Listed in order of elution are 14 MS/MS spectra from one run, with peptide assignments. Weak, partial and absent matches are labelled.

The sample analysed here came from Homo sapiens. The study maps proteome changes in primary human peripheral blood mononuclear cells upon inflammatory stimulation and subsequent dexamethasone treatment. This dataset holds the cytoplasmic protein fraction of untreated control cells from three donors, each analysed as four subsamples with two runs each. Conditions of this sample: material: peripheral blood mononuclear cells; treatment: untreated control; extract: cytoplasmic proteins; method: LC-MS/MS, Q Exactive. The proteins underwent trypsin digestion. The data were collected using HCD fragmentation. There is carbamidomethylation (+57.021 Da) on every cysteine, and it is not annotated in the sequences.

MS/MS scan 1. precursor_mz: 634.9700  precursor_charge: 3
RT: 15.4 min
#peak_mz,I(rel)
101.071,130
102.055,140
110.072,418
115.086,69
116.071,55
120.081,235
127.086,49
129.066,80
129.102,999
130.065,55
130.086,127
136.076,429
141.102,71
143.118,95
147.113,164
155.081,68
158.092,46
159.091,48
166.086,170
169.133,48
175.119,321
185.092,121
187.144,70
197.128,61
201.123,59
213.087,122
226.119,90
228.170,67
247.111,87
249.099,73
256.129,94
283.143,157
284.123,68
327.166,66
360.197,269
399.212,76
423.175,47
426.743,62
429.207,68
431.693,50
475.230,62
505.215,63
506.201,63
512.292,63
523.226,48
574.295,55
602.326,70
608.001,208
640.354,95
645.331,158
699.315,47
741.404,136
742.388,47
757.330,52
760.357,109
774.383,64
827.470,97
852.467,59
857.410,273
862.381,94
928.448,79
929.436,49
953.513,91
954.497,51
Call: QHEQPGQGIAPDAVN[Deamidated]GQR
Confidence: fairly high
Modifications: deamidation on N15
Calculated monoisotopic mass: 1901.8980 Da
Precursor error: -5.2 ppm
Cleavages seen: 10 of 17
Fragment assignments:
175.119 → y1
360.197 → y3
475.230 → y4
574.295 → y5
645.331 → y6
760.357 → y7
857.410 → y8
429.207 → y8++
928.448 → y9
523.226 → b4
862.381 → b8
431.693 → b8++
158.092 → y1-NH3
249.099 → b2-NH3
505.215 → b4-H2O
506.201 → b4-NH3
423.175 → b8-NH3++
101.071 → a1
284.123 → int. APD
102.055 → E immonium
110.072 → H immonium

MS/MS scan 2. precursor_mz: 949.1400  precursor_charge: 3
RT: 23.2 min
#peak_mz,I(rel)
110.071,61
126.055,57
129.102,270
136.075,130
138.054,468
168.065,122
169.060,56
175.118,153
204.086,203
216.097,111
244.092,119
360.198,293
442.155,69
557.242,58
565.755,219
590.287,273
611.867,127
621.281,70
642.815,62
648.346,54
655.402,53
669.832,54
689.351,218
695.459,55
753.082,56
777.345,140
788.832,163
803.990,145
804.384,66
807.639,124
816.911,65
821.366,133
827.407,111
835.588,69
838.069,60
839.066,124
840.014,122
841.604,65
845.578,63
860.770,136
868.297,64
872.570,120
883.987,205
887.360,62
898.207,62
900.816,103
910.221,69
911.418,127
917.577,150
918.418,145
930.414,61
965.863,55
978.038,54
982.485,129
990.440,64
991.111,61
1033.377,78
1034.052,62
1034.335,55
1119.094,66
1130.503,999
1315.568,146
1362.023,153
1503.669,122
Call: KKEGVILTNESAASTGQPDNDVTEGQR at M+1
Confidence: fairly high
Modifications: none
Calculated monoisotopic mass: 2843.3897 Da
Cleavages seen: 11 of 26
Fragment assignments:
175.118 → y1
360.198 → y3
590.287 → y5
689.351 → y6
804.384 → y7
918.418 → y8
1130.503 → y10
565.755 → y10++
1315.568 → y12
1503.669 → y14
129.102 → b2++
655.402 → b6
557.242 → y10-NH3++
621.281 → y11-NH3++
442.155 → int. PDND

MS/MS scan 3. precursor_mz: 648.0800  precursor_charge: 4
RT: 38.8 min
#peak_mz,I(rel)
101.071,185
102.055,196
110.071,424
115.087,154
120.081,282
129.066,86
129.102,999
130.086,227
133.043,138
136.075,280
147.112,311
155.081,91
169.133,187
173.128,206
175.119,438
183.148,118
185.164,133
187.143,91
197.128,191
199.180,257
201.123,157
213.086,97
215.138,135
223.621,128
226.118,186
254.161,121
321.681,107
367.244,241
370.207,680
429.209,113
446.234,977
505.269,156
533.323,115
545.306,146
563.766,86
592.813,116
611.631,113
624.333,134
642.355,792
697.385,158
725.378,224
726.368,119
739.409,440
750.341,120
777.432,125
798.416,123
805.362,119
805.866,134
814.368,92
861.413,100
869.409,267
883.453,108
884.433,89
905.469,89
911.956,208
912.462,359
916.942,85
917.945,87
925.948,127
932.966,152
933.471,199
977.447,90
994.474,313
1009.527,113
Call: RPLPCTPGDCPSRDKLPPVPSSR
Confidence: high
Modifications: only the fixed ones
Calculated monoisotopic mass: 2588.2952 Da
Precursor error: -1.6 ppm
Cleavages seen: 13 of 22
Fragment assignments:
175.119 → y1
446.234 → y4
223.621 → y4++
545.306 → y5
642.355 → y6
321.681 → y6++
739.409 → y7
370.207 → y7++
798.416 → y14++
884.433 → y16++
932.966 → y17++
254.161 → b2
367.244 → b3
624.333 → b5
725.378 → b6
994.474 → b9
805.362 → b14++
869.409 → b15++
925.948 → b16++
429.209 → y4-NH3
977.447 → b9-NH3
916.942 → b16-H2O++
155.081 → int. PG
169.133 → int. PV-CO
197.128 → int. PV
133.043 → C(cam) immonium
805.866 → b14++ 13C
933.471 → y17++ 13C

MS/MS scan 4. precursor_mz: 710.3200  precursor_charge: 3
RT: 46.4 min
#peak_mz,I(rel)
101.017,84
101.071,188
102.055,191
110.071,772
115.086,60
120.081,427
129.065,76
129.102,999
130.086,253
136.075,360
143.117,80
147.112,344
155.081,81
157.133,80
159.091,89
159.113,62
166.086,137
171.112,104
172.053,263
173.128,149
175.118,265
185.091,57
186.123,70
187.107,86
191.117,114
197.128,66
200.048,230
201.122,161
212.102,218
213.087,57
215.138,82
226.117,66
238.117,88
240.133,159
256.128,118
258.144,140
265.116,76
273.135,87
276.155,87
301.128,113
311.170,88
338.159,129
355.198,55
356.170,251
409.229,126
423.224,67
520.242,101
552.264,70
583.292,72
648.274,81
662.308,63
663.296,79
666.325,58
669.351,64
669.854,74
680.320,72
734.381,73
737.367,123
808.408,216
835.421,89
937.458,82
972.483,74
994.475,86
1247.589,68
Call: AFHYESNN[Deamidated]DLEKQEFEK
Confidence: medium
Also possible: AFHYESN[Deamidated]NDLEKQEFEK, very low
Fragment assignments, assuming the first:
147.112 → y1
276.155 → y2
423.224 → y3
552.264 → y4
680.320 → y5
937.458 → y7
583.292 → y9++
356.170 → b3
648.274 → b5
129.102 → y1-H2O
130.086 → y1-NH3
258.144 → y2-H2O
662.308 → y5-H2O
663.296 → y5-NH3
338.159 → b3-H2O
191.117 → a2
101.071 → Q immonium
102.055 → E immonium
110.071 → H immonium
120.081 → F immonium
136.075 → Y immonium

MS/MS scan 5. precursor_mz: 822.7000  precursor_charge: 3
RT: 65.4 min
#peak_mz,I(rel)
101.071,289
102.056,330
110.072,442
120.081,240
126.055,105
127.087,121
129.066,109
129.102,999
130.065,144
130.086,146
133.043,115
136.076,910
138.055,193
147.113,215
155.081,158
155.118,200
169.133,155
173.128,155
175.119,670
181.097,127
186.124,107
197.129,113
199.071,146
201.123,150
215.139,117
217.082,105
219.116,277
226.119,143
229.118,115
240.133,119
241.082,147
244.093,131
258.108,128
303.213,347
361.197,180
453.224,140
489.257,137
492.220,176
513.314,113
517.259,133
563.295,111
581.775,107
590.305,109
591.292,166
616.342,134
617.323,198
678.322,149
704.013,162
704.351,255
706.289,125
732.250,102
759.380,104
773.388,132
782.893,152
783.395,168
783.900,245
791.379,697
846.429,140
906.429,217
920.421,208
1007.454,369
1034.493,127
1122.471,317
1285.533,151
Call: QAATHVSLDQ[Deamidated]EYDSESSQQWR
Confidence: medium
Also possible: QAATHVSLDQEYDSESSQQWR at M+1, very low; Q[Deamidated]AATHVSLDQEYDSESSQQWR, very low
Fragment assignments, assuming the first:
175.119 → y1
361.197 → y2
489.257 → y3
617.323 → y4
704.351 → y5
791.379 → y6
920.421 → y7
1007.454 → y8
1122.471 → y9
1285.533 → y10
492.220 → b5-NH3
590.305 → b6-H2O
591.292 → b6-NH3
678.322 → b7-NH3
906.429 → b9-NH3
453.224 → b9-H2O++
1034.493 → b10-H2O
101.071 → a1
173.128 → int. SL-CO
199.071 → int. SE-H2O
201.123 → int. SL
217.082 → int. SE
229.118 → int. LD
102.056 → E immonium
110.072 → H immonium
136.076 → Y immonium

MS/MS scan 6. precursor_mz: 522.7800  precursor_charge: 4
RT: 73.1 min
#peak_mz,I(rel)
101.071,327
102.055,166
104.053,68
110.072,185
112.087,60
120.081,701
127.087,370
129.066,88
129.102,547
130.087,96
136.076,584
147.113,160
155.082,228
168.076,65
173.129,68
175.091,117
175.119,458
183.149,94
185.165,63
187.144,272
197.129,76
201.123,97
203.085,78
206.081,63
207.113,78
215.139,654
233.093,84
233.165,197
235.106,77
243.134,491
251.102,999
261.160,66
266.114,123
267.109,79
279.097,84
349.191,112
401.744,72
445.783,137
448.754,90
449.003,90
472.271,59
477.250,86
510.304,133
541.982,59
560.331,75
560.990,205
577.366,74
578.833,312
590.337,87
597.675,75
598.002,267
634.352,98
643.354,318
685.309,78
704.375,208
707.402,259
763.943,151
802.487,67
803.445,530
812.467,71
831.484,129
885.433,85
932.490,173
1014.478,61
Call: DYQGPLKEHEVTIFVRR at M+1
Confidence: medium
Also possible: DYQ[Deamidated]GPLKEHEVTIFVRR, very low
Fragment assignments, assuming the first:
175.119 → y1
445.783 → y7++
510.304 → y8++
578.833 → y9++
643.354 → y10++
707.402 → y11++
763.943 → y12++
812.467 → y13++
541.982 → y13+++
560.990 → y14+++
279.097 → b2
560.331 → y4-NH3
634.352 → y10-H2O++
251.102 → a2
127.087 → int. GP-CO
155.082 → int. GP
173.129 → int. VT-CO
187.144 → int. TI-CO
197.129 → int. TI-H2O
201.123 → int. VT
215.139 → int. TI
233.165 → int. IF-CO
261.160 → int. IF
267.109 → int. EH
101.071 → Q immonium
102.055 → E immonium
110.072 → H immonium
112.087 → R-NH3 immonium
120.081 → F immonium
136.076 → Y immonium

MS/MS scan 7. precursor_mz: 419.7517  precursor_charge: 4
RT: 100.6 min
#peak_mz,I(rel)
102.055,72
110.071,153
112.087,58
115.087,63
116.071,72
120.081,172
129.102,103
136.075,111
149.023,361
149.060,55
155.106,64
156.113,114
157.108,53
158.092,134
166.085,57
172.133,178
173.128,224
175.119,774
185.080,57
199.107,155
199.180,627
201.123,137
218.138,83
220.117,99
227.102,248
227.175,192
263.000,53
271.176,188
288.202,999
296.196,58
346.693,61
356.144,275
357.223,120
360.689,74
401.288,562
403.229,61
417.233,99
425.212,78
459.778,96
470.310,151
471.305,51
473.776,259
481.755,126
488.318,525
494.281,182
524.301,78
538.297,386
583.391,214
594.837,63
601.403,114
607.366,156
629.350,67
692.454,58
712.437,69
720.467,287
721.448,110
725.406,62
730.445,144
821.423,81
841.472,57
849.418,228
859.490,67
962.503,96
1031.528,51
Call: LLSIRHPEELSLLR
Confidence: high
Modifications: none
Calculated monoisotopic mass: 1674.9781 Da
Precursor error: -0.2 ppm
Cleavages seen: 10 of 13
Fragment assignments:
175.119 → y1
288.202 → y2
401.288 → y3
488.318 → y4
601.403 → y5
730.445 → y6
859.490 → y7
417.233 → y10+++
725.406 → y12++
227.175 → b2
583.391 → b5
473.776 → b8++
538.297 → b9++
594.837 → b10++
157.108 → y1-H2O
158.092 → y1-NH3
271.176 → y2-NH3
470.310 → y4-H2O
712.437 → y6-H2O
841.472 → y7-H2O
296.196 → b3-H2O
629.350 → b11-H2O++
199.180 → a2
173.128 → int. LS-CO
199.107 → int. PE-CO
201.123 → int. LS
227.102 → int. PE
356.144 → int. PEE
357.223 → int. SIR
494.281 → int. SIRH
102.055 → E immonium
110.071 → H immonium
112.087 → R-NH3 immonium

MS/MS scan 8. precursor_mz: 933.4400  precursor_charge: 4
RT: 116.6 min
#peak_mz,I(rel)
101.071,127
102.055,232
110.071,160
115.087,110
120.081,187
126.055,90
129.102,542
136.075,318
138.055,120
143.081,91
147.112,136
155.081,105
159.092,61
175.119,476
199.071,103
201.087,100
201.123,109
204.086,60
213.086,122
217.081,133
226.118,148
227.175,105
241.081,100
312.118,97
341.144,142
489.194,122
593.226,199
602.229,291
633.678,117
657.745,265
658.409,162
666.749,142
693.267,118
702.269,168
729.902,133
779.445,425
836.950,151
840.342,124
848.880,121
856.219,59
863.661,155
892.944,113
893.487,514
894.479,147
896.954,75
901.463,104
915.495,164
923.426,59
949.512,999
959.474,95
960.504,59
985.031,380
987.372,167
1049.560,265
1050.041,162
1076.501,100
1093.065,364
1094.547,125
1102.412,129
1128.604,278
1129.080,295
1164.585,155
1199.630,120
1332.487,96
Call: QAEEDRQMDTEAAASEAPQDVTYAQLHSLTLRR
Confidence: fairly high
Modifications: none
Calculated monoisotopic mass: 3729.7653 Da
Precursor error: -9.2 ppm
Cleavages seen: 10 of 32
Fragment assignments:
175.119 → y1
729.902 → y12++
779.445 → y13++
836.950 → y14++
949.512 → y16++
985.031 → y17++
1049.560 → y18++
1093.065 → y19++
1128.604 → y20++
1199.630 → y22++
312.118 → b3-NH3
840.342 → b7-NH3
101.071 → a1
341.144 → int. PQD
102.055 → E immonium
110.071 → H immonium
136.075 → Y immonium

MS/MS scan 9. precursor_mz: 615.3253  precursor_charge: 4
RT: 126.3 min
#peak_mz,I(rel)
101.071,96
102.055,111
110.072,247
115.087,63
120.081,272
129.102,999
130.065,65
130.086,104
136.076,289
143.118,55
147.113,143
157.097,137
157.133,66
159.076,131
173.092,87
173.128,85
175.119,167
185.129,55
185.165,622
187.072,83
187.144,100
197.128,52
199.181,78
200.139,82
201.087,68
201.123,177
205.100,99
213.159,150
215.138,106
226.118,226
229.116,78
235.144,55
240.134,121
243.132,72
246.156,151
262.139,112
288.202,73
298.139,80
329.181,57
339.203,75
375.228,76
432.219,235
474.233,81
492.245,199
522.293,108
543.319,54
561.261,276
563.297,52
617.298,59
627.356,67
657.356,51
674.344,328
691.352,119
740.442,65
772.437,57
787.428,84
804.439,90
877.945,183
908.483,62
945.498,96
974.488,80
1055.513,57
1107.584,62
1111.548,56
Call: VIAEKYPQLTGFHSDLHFLDK
Confidence: fairly high
Modifications: none
Calculated monoisotopic mass: 2457.2692 Da
Precursor error: +1.2 ppm
Cleavages seen: 9 of 20
Fragment assignments:
147.113 → y1
262.139 → y2
375.228 → y3
522.293 → y4
772.437 → y6
974.488 → y8
1111.548 → y9
877.945 → y15++
213.159 → b2
129.102 → y1-H2O
130.086 → y1-NH3
185.165 → a2
329.181 → int. AEK
339.203 → int. PQL
492.245 → int. AEKY
101.071 → Q immonium
102.055 → E immonium
110.072 → H immonium
120.081 → F immonium
136.076 → Y immonium

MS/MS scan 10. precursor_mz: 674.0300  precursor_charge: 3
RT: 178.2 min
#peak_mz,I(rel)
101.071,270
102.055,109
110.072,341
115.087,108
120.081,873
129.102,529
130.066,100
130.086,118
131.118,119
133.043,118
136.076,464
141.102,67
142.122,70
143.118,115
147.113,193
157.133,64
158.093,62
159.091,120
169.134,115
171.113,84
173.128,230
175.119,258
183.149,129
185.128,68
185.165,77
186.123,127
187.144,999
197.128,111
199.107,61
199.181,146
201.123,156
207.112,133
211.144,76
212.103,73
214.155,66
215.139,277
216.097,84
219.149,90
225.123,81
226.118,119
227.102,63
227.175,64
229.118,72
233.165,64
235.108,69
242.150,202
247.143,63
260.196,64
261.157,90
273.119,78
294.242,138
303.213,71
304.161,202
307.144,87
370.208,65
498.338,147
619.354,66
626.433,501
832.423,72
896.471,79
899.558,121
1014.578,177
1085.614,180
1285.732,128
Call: TLTGNTFSLADCIPLLRK
Confidence: fairly high
Modifications: only the fixed ones
Calculated monoisotopic mass: 2019.0823 Da
Precursor error: -7.0 ppm
Cleavages seen: 8 of 17
Fragment assignments:
147.113 → y1
303.213 → y2
626.433 → y5
899.558 → y7
1014.578 → y8
1085.614 → y9
1285.732 → y11
215.139 → b2
129.102 → y1-H2O
130.086 → y1-NH3
197.128 → b2-H2O
187.144 → a2
273.119 → int. TGN
120.081 → F immonium
133.043 → C(cam) immonium

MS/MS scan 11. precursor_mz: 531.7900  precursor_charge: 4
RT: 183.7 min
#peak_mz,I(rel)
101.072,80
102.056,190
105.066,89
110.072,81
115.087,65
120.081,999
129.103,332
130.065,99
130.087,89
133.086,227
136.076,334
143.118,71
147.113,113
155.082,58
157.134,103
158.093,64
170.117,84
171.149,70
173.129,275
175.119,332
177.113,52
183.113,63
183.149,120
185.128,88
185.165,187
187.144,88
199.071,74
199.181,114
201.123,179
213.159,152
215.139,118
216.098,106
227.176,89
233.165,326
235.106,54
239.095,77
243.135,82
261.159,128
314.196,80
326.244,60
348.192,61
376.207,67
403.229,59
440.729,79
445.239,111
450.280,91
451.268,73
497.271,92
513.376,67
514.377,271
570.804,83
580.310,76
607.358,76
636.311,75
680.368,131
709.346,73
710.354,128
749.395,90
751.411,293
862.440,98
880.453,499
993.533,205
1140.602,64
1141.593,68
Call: SQKTPIESLFIEATEKFR
Confidence: high
Modifications: none
Calculated monoisotopic mass: 2123.1263 Da
Precursor error: +2.2 ppm
Cleavages seen: 9 of 17
Fragment assignments:
175.119 → y1
450.280 → y3
680.368 → y5
751.411 → y6
376.207 → y6++
880.453 → y7
440.729 → y7++
993.533 → y8
497.271 → y8++
1140.602 → y9
570.804 → y9++
216.098 → b2
445.239 → b4
158.093 → y1-NH3
862.440 → y7-H2O
199.071 → b2-NH3
348.192 → int. SLF
101.072 → Q immonium
102.056 → E immonium
120.081 → F immonium

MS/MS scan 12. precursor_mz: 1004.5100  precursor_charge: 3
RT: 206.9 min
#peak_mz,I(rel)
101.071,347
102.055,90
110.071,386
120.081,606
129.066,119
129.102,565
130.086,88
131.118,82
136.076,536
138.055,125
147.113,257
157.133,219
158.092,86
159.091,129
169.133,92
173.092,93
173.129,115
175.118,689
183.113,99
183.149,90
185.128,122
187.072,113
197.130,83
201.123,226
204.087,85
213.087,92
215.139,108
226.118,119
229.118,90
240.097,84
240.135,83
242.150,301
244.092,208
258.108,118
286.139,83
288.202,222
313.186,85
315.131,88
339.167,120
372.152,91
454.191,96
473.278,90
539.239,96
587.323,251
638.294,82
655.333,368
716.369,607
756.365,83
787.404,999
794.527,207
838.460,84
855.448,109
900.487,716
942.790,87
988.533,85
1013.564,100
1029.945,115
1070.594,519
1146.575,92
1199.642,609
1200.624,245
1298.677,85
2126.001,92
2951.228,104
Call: ALQDQVSIQSADAQEQVEGLLAENNALR at M+1
Confidence: fairly high
Modifications: none
Calculated monoisotopic mass: 3009.5003 Da
Cleavages seen: 14 of 27
Fragment assignments:
175.118 → y1
288.202 → y2
473.278 → y4
587.323 → y5
716.369 → y6
787.404 → y7
900.487 → y8
1013.564 → y9
1070.594 → y10
1199.642 → y11
185.128 → b2
313.186 → b3
655.333 → b6
855.448 → b8
158.092 → y1-NH3
539.239 → b5-NH3
157.133 → a2
173.129 → int. SI-CO
183.113 → int. SI-H2O
187.072 → int. AD
201.123 → int. SI
229.118 → int. VE
240.097 → int. QE-H2O
242.150 → int. LQ
244.092 → int. QD
258.108 → int. QE
286.139 → int. VEG
315.131 → int. DAQ
372.152 → int. QDQ
101.071 → Q immonium
102.055 → E immonium

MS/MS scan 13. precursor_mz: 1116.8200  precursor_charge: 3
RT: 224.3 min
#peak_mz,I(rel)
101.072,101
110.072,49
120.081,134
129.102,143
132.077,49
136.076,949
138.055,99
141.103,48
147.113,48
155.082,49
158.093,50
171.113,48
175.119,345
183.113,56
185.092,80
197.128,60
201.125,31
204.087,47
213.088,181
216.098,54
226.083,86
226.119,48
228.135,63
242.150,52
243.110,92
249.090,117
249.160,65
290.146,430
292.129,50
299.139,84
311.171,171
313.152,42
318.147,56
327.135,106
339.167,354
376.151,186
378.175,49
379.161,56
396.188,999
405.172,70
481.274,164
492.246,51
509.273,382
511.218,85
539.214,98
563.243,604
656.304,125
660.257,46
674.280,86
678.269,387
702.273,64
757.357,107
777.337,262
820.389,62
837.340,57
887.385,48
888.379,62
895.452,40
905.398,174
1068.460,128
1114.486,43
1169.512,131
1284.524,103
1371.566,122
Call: QNLGLMTPDYYYYLNQSDTYQVDGTDDR
Confidence: fairly high
Modifications: none
Calculated monoisotopic mass: 3347.4565 Da
Precursor error: -5.5 ppm
Cleavages seen: 12 of 27
Fragment assignments:
175.119 → y1
290.146 → y2
405.172 → y3
563.243 → y5
678.269 → y6
777.337 → y7
905.398 → y8
1068.460 → y9
1169.512 → y10
1284.524 → y11
1371.566 → y12
243.110 → b2
158.093 → y1-NH3
660.257 → y6-H2O
887.385 → y8-H2O
226.083 → b2-NH3
339.167 → b3-NH3
396.188 → b4-NH3
509.273 → b5-NH3
101.072 → a1
171.113 → int. LG
185.092 → int. PD-CO
213.088 → int. PD
216.098 → int. QS
228.135 → int. NL
292.129 → int. YQ
299.139 → int. YY-CO
327.135 → int. YY
376.151 → int. PDY
492.246 → int. TYQV
539.214 → int. PDYY
702.273 → int. PDYYY
136.076 → Y immonium

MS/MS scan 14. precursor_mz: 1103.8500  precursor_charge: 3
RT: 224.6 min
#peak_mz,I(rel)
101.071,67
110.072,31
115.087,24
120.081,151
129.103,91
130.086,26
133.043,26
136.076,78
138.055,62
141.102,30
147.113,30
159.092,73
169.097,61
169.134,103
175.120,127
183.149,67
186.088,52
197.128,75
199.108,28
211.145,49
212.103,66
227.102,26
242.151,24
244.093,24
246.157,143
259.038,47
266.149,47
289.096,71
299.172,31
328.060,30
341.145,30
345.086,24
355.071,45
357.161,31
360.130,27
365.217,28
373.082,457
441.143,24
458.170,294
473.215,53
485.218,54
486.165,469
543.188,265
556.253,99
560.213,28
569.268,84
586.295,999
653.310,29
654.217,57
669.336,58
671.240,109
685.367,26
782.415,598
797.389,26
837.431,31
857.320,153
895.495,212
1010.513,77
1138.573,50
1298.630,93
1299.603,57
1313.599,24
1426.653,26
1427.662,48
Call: CDNLGQWTAPAPVCQALQCQDLPVPNEAR at M+1
Confidence: fairly high
Modifications: only the fixed ones
Calculated monoisotopic mass: 3307.5173 Da
Cleavages seen: 11 of 28
Fragment assignments:
175.120 → y1
246.157 → y2
586.295 → y5
685.367 → y6
782.415 → y7
895.495 → y8
1010.513 → y9
1138.573 → y10
1298.630 → y11
1426.653 → y12
560.213 → b5
569.268 → y5-NH3
797.389 → y14-NH3++
373.082 → b3-NH3
486.165 → b4-NH3
543.188 → b5-NH3
671.240 → b6-NH3
857.320 → b7-NH3
133.043 → a1
141.102 → int. AP-CO
169.097 → int. AP
169.134 → int. PV-CO
183.149 → int. LP-CO
186.088 → int. GQ
197.128 → int. PV
211.145 → int. LP
212.103 → int. PN
242.151 → int. LQ
244.093 → int. QD
266.149 → int. PAP
289.096 → int. CQ
299.172 → int. LGQ
341.145 → int. PNE
357.161 → int. PVC
365.217 → int. PAPV
473.215 → int. GQWT
485.218 → int. PVCQ
556.253 → int. PVCQA
653.310 → int. PAPVCQ
669.336 → int. PVCQAL
101.071 → Q immonium
159.092 → W immonium
1427.662 → y12 13C